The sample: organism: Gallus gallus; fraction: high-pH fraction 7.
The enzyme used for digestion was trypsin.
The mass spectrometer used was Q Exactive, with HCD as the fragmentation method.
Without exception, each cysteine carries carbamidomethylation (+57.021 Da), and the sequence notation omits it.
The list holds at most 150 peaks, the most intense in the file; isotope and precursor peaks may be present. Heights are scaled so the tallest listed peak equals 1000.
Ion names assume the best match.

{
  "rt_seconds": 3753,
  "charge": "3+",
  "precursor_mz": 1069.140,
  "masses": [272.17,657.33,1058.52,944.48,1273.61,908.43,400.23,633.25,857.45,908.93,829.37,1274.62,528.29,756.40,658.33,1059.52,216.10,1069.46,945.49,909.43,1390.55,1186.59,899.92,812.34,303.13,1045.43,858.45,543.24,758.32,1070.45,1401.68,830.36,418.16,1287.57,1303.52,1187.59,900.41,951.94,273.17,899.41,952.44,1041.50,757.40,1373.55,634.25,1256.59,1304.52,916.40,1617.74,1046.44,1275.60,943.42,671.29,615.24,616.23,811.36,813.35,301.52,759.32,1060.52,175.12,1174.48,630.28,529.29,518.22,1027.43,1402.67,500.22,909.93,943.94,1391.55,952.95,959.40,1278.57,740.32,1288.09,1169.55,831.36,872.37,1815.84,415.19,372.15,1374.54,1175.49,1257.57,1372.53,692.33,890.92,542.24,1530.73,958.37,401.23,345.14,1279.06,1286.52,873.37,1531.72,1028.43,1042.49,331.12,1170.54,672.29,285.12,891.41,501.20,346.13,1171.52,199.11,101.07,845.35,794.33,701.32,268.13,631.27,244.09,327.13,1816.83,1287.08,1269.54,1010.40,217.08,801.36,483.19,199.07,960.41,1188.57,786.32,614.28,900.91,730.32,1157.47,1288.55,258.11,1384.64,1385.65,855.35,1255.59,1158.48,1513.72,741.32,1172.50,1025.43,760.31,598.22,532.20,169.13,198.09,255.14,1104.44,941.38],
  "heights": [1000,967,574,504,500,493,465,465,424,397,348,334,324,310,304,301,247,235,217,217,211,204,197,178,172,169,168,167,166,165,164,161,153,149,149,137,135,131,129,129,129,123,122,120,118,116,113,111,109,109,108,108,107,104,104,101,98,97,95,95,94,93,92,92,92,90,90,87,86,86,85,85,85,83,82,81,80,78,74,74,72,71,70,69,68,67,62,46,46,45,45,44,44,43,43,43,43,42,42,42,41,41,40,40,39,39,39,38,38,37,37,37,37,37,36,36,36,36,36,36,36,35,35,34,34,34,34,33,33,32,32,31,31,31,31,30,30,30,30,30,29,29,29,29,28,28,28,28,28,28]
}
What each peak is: 101.07 [immonium Q], 175.12 [y1], 198.09 [b2-H2O], 199.07 [b2-NH3], 199.11 [internal-PT], 216.10 [b2], 217.08 [internal-SE], 244.09 [internal-QD], 255.14 [y2-NH3], 258.11 [internal-EQ], 272.17 [y2], 273.17 [y2 iso1], 285.12 [b3-H2O], 303.13 [b3], 327.13 [internal-SEQ-H2O], 331.12 [internal-SQD], 345.14 [internal-SEQ], 346.13 [internal-SEE], 372.15 [b4-H2O], 400.23 [y3], 401.23 [y3 iso1], 418.16 [internal-SSQD], 500.22 [b5-H2O], 501.20 [b5-NH3], 518.22 [b5], 528.29 [y4], 529.29 [y4 iso1], 542.24 [internal-PVSEE], 543.24 [internal-PTSEQ], 615.24 [b6-H2O], 616.23 [b6-NH3], 630.28 [internal-PTSEQS], 633.25 [b6], 634.25 [b6 iso1], 657.33 [y5], 671.29 [internal-PVSEEE], 672.29 [internal-PVSEEE iso1], 692.33 [y12-H2O^2+], 756.40 [y6], 757.40 [y6 iso1], 811.36 [b8-H2O], 812.34 [b8-NH3], 813.35 [b8-NH3 iso1], 829.37 [b8], 857.45 [y7], 858.45 [y7 iso1], 899.92 [y16-NH3^2+], 908.43 [y16^2+], 908.93 [y16^2+ iso1], 909.43 [y16^2+ iso2], 909.93 [y16^2+ iso3], 916.40 [b9], 943.42 [y17-NH3^2+], 944.48 [y8], 945.49 [y8 iso1], 951.94 [y17^2+], 952.44 [y17^2+ iso1], 1027.43 [b10-H2O], 1028.43 [b10-H2O iso1], 1041.50 [y9-NH3], 1042.49 [y9-NH3 iso1], 1045.43 [b10], 1046.44 [b10 iso1], 1058.52 [y9], 1059.52 [y9 iso1], 1060.52 [y9 iso2], 1157.47 [b11-NH3], 1158.48 [b11-NH3 iso1], 1169.55 [y10-NH3], 1174.48 [b11], 1175.49 [b11 iso1], 1186.59 [y10], 1187.59 [y10 iso1], 1255.59 [y11-H2O], 1256.59 [y11-NH3], 1273.61 [y11], 1274.62 [y11 iso1], 1278.57 [y23-NH3^2+], 1286.52 [b12-NH3], 1287.08 [y23^2+], 1303.52 [b12], 1304.52 [b12 iso1], 1372.53 [b13-H2O], 1373.55 [b13-NH3], 1384.64 [y12-NH3], 1385.65 [y12-NH3 iso1], 1390.55 [b13], 1391.55 [b13 iso1], 1401.68 [y12], 1513.72 [y13-NH3], 1530.73 [y13], 1531.72 [y13 iso1], 1617.74 [y14], 1815.84 [y16], 1816.83 [y16 iso1]
Putative peptide: TNSSQDPVSEEESPTSEQSQNSTVEQQPR [high, 99%]
Molecular formula: C126H201N39O59 | Matched intensity: 80% | Cleavages seen: 24 of 28 | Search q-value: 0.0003 | Protein's organism: Gallus gallus